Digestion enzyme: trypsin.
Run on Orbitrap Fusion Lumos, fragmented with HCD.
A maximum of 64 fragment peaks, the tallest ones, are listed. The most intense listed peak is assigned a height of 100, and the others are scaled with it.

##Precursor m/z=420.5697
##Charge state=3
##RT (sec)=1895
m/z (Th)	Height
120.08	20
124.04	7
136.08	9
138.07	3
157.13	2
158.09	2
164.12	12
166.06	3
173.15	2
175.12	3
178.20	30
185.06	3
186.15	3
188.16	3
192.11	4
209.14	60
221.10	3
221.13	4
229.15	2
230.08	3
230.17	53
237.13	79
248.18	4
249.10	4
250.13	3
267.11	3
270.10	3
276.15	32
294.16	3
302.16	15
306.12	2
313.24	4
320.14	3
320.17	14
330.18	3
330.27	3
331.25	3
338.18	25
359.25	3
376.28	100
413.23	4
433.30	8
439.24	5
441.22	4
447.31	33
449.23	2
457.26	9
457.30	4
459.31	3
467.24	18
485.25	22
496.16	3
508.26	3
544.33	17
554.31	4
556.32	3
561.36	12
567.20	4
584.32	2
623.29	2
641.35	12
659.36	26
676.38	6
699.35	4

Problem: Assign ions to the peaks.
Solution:
- y1 +K(+229.16), 376.28
- y2 +A, 447.31
- y3 +N, 561.36
- y4 +D, 676.38
- b2 +HV, 237.13
- b3 +T, 338.18
- b4 +F, 485.25
- b5 +V, 584.32
- b6 +D, 699.35
- y1-NH3, 359.25
- y3-NH3, 544.33
- y4-NH3, 659.36
- y4-NH3++, 330.18
- b3-H2O, 320.17
- b4-H2O, 467.24
- a2, 209.14
- a4, 457.26
- a5, 556.32
- int DN, 230.08
- F immonium, 120.08
- whole tag, 230.17

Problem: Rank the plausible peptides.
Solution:
- HVTFVDNAK(+229.16), 99%

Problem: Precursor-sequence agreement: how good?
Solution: The theoretical value, m/z 420.5697, yields a relative error of 0.0 ppm.

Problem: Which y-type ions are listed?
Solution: y1, y2, y3 and y4.